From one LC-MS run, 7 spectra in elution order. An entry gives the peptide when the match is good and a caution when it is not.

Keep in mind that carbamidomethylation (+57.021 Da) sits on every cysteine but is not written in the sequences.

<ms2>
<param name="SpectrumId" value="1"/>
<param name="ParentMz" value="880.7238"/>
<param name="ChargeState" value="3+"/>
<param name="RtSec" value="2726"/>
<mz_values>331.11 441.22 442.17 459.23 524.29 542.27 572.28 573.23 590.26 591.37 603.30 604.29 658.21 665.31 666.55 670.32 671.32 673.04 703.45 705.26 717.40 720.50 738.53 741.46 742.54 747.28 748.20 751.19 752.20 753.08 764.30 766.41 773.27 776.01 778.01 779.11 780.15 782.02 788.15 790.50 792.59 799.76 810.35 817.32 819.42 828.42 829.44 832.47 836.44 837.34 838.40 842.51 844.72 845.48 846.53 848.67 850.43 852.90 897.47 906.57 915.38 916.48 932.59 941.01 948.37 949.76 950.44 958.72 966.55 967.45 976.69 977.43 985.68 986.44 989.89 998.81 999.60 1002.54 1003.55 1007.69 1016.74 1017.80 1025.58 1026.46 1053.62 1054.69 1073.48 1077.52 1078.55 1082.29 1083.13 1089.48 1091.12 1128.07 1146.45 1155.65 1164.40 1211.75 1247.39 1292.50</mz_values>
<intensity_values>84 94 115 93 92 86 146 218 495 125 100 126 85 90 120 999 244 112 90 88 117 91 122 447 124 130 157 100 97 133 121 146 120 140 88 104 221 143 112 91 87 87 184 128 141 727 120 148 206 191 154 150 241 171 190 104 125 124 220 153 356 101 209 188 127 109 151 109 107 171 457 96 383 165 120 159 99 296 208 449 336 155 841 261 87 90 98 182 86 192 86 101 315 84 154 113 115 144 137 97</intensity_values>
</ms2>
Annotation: 670.32: y8; 741.46: y9; 828.42: y10; 915.38: y11; 1002.54: y12; 1089.48: y13; 782.02: y18²⁺; 846.53: y19²⁺; 1025.58: y22²⁺; 1091.12: y23²⁺; 331.11: b3; 459.23: b4; 590.26: b5; 948.37: b8; 1164.40: b10; 1292.50: b11; 747.28: b13²⁺; 776.01: b14²⁺; 819.42: b15²⁺; 906.57: b17²⁺; 985.68: b19²⁺; 442.17: b4-NH3; 573.23: y7 or b5-NH3; 738.53: y17²⁺ or b13-H2O²⁺; 897.47: y11-H2O or b17-H2O²⁺; 976.69: y21²⁺ or b19-H2O²⁺; 1146.45: y14 or b10-H2O; 591.37: b5 isotope; 671.32: y8 isotope; 742.54: y9 isotope; 829.44: y10 isotope; 916.48: y11 isotope; 1003.55: y12 isotope
Ranked matches:
1. QAMQMPNM[+15.9949]ESQNSGSSSSAPAAAAAAK via the M+1 peak | low, 60%
2. QAMQMP[+15.9949]NMESQNSGSSSSAPAAAAAAK via the M+1 peak | very low, 35%
These differ only in where the modification sits.
Protein match: P146 adhesin like-protein, p97 paralog (p146, Q5ZZM3)

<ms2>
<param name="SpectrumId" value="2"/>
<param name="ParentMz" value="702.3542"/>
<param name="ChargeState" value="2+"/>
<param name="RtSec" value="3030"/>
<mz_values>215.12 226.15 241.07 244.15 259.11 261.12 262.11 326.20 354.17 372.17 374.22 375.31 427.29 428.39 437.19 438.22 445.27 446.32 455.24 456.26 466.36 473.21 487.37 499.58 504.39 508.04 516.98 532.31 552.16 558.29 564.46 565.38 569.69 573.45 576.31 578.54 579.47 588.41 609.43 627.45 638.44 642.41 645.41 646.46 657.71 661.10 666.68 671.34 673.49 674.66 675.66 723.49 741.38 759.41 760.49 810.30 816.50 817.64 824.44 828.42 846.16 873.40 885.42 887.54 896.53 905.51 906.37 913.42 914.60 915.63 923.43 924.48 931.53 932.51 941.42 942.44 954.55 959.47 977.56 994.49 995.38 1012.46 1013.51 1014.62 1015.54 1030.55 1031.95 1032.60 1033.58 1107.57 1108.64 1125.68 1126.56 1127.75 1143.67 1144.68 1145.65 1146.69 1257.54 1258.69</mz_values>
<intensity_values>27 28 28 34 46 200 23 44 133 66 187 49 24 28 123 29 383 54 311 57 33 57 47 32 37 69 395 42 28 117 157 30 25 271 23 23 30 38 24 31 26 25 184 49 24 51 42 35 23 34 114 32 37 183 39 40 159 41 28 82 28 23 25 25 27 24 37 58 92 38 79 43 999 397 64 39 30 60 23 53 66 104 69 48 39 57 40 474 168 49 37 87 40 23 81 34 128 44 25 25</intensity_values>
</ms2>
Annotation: 261.12: y2; 374.22: y3; 445.27: y4; 558.29: y5; 816.50: y8; 931.53: y9; 1032.60: y10; 516.98: y10²⁺; 1145.65: y11; 573.45: y11²⁺; 259.11: b2; 372.17: b3; 473.21: b4; 588.41: b5; 959.47: b9; 1030.55: b10; 1143.67: b11; 244.15: y2-NH3; 427.29: y4-H2O; 913.42: y9-H2O; 914.60: y9-NH3; 564.46: y11-H2O²⁺; 241.07: b2-H2O; 354.17: b3-H2O; 455.24: b4-H2O; 828.42: b8-H2O; 941.42: b9-H2O; 1012.46: b10-H2O; 1125.68: b11-H2O; 645.41: y6 or b6; 759.41: y7 or b7; 375.31: y3 isotope; 446.32: y4 isotope; 456.26: b4-H2O isotope; 817.64: y8 isotope; 915.63: y9-NH3 isotope; 932.51: y9 isotope; 1033.58: y10 isotope; 1144.68: b11 isotope; 1146.69: y11 isotope
Ranked matches:
1. EELTN[+0.9840]GNSLAINK | fairly high, 95%
2. EELTNGN[+0.9840]SLAINK | very low, 5%
These differ only in where the modification sits.
Chemical formula: C58H98N16O24
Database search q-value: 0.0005
Protein match: PDxFFG protein (mhp165, Q601N7)

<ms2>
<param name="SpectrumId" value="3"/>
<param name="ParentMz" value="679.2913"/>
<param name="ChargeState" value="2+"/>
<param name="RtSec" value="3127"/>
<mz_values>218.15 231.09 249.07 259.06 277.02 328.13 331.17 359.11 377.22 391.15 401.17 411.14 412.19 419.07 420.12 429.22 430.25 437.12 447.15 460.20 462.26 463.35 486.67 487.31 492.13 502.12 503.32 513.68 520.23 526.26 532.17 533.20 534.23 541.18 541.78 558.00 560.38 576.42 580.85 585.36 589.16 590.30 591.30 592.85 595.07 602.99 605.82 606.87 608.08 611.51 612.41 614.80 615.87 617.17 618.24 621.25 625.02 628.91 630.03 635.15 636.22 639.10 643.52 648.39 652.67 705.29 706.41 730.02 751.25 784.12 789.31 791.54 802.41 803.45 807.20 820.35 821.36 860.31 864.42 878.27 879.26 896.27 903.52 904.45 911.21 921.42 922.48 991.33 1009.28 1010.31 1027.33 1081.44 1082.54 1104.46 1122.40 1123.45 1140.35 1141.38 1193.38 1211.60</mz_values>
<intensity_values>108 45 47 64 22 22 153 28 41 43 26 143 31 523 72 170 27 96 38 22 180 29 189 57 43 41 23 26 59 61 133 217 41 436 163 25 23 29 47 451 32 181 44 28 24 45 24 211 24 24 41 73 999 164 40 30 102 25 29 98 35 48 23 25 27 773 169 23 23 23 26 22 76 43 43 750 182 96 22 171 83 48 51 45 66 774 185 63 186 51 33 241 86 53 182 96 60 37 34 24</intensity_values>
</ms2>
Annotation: 218.15: y2; 331.17: y3; 462.26: y4; 533.20: y5; 590.30: y6; 705.29: y7; 820.35: y8; 411.14: y8²⁺; 921.42: y9; 1081.44: y10; 541.18: y10²⁺; 277.02: b2; 437.12: b3; 896.27: b8; 1027.33: b9; 1140.35: b10; 802.41: y8-H2O; 532.17: y10-H2O²⁺; 259.06: b2-H2O; 419.07: b3-H2O; 520.23: b4-H2O; 635.15: b5-H2O; 751.25: b6-NH3; 807.20: b7-H2O; 878.27: b8-H2O; 1009.28: b9-H2O; 1122.40: b10-H2O; 1193.38: b11-H2O; 249.07: a2; 463.35: y4 isotope; 534.23: y5 isotope; 591.30: y6 isotope; 636.22: b5-H2O isotope; 706.41: y7 isotope; 803.45: y8-H2O isotope; 821.36: y8 isotope; 922.48: y9 isotope; 1082.54: y10 isotope; 1123.45: b10-H2O isotope; 1141.38: b10 isotope
Ranked matches:
1. EFCTDN[+0.9840]GAMIAK | high, 98%
Chemical formula: C56H88N14O21S2
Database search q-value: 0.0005
Protein match: tRNA N6-adenosine threonylcarbamoyltransferase (tsaD, Q5ZZQ1)

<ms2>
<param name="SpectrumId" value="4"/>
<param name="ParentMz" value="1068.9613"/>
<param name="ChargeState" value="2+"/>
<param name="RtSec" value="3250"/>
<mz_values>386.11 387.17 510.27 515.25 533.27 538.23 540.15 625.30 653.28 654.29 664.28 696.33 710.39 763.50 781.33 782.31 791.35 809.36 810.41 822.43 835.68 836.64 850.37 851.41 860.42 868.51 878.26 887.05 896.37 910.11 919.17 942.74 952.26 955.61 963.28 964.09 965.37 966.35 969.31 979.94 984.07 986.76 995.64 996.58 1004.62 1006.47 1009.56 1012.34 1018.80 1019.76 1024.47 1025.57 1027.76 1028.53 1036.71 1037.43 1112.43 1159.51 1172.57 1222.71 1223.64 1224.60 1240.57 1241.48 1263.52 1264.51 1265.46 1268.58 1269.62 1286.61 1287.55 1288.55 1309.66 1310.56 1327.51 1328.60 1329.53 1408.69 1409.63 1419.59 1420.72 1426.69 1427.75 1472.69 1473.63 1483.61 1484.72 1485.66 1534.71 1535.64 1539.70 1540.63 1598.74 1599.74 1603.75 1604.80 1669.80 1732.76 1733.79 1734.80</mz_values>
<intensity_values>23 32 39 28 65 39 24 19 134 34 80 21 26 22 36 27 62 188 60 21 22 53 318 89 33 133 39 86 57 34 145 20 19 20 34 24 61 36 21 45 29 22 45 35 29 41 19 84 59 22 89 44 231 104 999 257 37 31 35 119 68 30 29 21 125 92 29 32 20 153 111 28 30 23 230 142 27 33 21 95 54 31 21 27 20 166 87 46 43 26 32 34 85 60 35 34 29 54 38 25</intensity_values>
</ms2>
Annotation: 533.27: y4; 664.28: y5; 850.37: y6; 965.37: y7; 1112.43: y8; 1240.57: y9; 1327.51: y10; 1426.69: y11; 1483.61: y12; 1598.74: y13; 868.51: y14²⁺; 919.17: y15²⁺; 1012.34: y17²⁺; 538.23: b5; 653.28: b6; 710.39: b7; 809.36: b8; 896.37: b9; 1024.47: b10; 1286.61: b12; 1472.69: b13; 1603.75: b14; 1732.76: b15; 386.11: y3-H2O; 387.17: y3-NH3; 515.25: y4-H2O; 791.35: b8-H2O; 1006.47: b10-H2O; 1268.58: b12-H2O; 510.27: a5; 625.30: a6; 781.33: a8; 654.29: b6 isotope; 810.41: b8 isotope; 851.41: y6 isotope; 966.35: y7 isotope; 1025.57: b10 isotope; 1241.48: y9 isotope; 1287.55: b12 isotope; 1328.60: y10 isotope; 1427.75: y11 isotope; 1473.63: b13 isotope; 1484.72: y12 isotope; 1599.74: y13 isotope; 1604.80: b14 isotope; 1733.79: b15 isotope
Ranked matches:
1. IGETHDGVSQM[+15.9949]DWMEQEK via the M+1 peak | high, 99%
Chemical formula: C88H134N24O34S2
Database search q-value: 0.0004
Protein match: Elongation factor G (fusA, Q601W8)

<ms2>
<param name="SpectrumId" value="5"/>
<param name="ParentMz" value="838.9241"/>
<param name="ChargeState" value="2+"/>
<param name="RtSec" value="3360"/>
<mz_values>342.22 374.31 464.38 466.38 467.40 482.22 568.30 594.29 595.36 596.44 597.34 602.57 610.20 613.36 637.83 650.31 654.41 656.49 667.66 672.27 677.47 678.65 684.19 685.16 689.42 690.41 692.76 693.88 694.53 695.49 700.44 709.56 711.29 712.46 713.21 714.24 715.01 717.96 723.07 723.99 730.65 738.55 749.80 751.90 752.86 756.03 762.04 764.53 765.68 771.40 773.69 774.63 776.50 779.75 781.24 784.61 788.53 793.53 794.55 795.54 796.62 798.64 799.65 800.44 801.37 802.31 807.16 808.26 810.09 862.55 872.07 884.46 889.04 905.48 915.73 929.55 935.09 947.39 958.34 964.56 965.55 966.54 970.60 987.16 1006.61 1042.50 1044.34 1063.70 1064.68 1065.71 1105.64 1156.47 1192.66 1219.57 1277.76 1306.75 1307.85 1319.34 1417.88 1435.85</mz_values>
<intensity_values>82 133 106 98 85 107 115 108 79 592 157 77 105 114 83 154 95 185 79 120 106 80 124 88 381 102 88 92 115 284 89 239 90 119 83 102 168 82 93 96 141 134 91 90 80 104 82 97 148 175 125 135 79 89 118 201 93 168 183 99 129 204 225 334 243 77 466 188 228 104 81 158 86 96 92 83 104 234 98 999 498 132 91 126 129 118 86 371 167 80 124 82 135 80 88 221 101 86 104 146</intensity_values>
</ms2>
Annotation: 374.31: y4; 689.42: y7; 964.56: y9; 1063.70: y10; 1192.66: y11; 1306.75: y12; 774.63: y14²⁺; 613.36: b5; 712.46: b6; 800.44: y8-NH3; 466.38: b4-H2O; 596.44: b5-NH3; 694.53: b6-H2O; 695.49: b6-NH3; 970.60: b8-NH3; 342.22: a3; 597.34: b5-NH3 isotope; 690.41: y7 isotope; 965.55: y9 isotope; 1064.68: y10 isotope; 1307.85: y12 isotope
Ranked matches:
1. QLQNEVFQNNSGGIK via the M+1 peak | high, 99%
Chemical formula: C71H114N22O25
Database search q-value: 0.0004
Protein match: DUF2357 domain-containing protein (mhp693, Q5ZZL5)

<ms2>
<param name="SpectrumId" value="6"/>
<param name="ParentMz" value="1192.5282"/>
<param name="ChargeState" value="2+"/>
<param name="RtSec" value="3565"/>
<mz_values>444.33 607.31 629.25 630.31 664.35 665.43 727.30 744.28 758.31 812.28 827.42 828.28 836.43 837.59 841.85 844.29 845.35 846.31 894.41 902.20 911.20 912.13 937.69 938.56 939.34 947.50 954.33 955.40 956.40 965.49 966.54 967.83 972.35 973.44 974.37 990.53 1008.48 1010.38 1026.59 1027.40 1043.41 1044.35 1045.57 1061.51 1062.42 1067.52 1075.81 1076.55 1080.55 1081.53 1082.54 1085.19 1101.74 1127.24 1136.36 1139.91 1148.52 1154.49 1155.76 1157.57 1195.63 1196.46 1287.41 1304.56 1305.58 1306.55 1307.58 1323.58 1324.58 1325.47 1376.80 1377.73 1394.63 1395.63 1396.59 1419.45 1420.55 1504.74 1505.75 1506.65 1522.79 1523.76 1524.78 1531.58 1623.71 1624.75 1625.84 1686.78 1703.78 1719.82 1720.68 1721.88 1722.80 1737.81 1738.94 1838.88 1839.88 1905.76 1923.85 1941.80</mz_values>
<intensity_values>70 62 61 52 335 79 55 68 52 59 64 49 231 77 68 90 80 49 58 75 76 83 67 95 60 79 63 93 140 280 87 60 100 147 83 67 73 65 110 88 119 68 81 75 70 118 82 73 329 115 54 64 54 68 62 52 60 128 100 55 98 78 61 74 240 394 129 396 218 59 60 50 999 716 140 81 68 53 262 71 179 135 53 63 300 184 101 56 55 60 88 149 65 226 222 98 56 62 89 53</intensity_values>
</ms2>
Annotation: 444.33: y4; 607.31: y5; 664.35: y6; 836.43: y8; 965.49: y9; 1080.55: y10; 1195.63: y11; 1323.58: y12; 1394.63: y13; 1522.79: y14; 1623.71: y15; 1737.81: y16; 1838.88: y17; 990.53: b9; 1061.51: b10; 1304.56: b12; 1419.45: b13; 1720.68: b16; 947.50: y9-H2O; 1305.58: y12-H2O; 1306.55: y12-NH3; 1504.74: y14-H2O; 1505.75: y14-NH3; 1719.82: y16-H2O; 629.25: b6-H2O; 744.28: b7-NH3; 844.29: b8-H2O; 972.35: b9-H2O; 973.44: b9-NH3; 1043.41: b10-H2O; 1287.41: b12-NH3; 1531.58: b14-NH3; 665.43: y6 isotope; 837.59: y8 isotope; 966.54: y9 isotope; 974.37: b9-NH3 isotope; 1081.53: y10 isotope; 1196.46: y11 isotope; 1307.58: y12-NH3 isotope; 1324.58: y12 isotope; 1395.63: y13 isotope; 1420.55: b13 isotope; 1506.65: y14-NH3 isotope; 1523.76: y14 isotope; 1624.75: y15 isotope; 1738.94: y16 isotope; 1839.88: y17 isotope
Ranked matches:
1. NTTN[+0.9840]NTNTQAQDDEGDGYLALK | low, 60%
2. NTTNN[+0.9840]TNTQAQDDEGDGYLALK | very low, 25%
These differ only in where the modification sits.
Protein match: PB1 domain-containing protein (mhp683, Q5ZZM4)

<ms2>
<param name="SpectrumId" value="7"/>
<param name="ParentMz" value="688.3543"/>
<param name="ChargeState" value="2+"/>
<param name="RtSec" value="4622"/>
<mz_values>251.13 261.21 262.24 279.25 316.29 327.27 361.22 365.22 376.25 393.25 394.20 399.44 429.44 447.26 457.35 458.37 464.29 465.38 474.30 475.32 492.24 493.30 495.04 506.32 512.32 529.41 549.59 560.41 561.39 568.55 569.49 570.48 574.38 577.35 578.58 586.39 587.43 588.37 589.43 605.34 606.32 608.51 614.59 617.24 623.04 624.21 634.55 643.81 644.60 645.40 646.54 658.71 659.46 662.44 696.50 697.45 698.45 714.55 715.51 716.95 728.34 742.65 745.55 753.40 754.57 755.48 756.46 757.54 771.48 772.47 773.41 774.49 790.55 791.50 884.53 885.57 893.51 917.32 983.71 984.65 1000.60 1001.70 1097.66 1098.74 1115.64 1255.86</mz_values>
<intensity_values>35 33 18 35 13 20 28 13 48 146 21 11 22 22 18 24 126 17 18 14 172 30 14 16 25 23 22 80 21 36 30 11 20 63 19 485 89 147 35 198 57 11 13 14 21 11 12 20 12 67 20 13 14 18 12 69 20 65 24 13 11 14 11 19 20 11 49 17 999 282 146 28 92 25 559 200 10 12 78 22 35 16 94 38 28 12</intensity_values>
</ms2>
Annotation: 586.39: y6; 714.55: y7; 771.48: y8; 884.53: y9; 1097.66: y11; 623.04: y12²⁺; 279.25: b2; 393.25: b3; 492.24: b4; 605.34: b5; 790.55: b7; 1000.60: b9; 1115.64: b10; 697.45: y7-NH3; 588.37: b5-NH3; 645.40: b6-NH3; 251.13: a2; 464.29: a4; 577.35: a5; 394.20: b3 isotope; 493.30: b4 isotope; 589.43: b5-NH3 isotope; 606.32: b5 isotope; 646.54: b6-NH3 isotope; 698.45: y7-NH3 isotope; 715.51: y7 isotope; 791.50: b7 isotope; 885.57: y9 isotope; 1001.70: b9 isotope
Ranked matches:
1. MFNVLGQPIDGGK | high, 99%
Chemical formula: C61H98N16O18S
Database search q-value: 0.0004
Protein match: ATP synthase subunit beta (atpD, Q601Z5)

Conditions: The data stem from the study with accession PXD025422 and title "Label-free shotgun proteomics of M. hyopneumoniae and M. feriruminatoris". The study's record names Mesomycoplasma hyopneumoniae 232 and Mycoplasma feriruminatoris. Proteins were cut into peptides with trypsin. Spectra were recorded on LTQ Orbitrap Velos using CID fragmentation. MS2 resolution: low (0.5 m/z tolerance).